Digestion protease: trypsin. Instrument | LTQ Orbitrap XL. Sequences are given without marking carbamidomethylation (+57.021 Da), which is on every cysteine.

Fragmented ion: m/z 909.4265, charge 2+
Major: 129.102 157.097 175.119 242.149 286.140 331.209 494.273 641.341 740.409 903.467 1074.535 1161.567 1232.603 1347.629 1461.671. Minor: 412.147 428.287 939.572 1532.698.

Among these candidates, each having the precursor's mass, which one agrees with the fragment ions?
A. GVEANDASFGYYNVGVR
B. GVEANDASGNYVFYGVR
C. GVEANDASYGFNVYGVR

GVEANDASGNYVFYGVR, listed as B. b and y ions with a match: 10 for A, 14 for B and 11 for C.

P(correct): 0.99
Identified fragments:
ion	m/z
y(10)+	1161.57
y(9)+	1074.54
y(5)+	641.34
y(11)+	1232.60
a(2)+	129.10
b(2)+	157.10
y(12)+	1347.63
y(13)+	1461.67
y(3)+	331.21
b(3)+	286.14
y(4)+	494.27
y(6)+	740.41
y(1)+	175.12
y(7)+	903.47
y(14)+	1532.70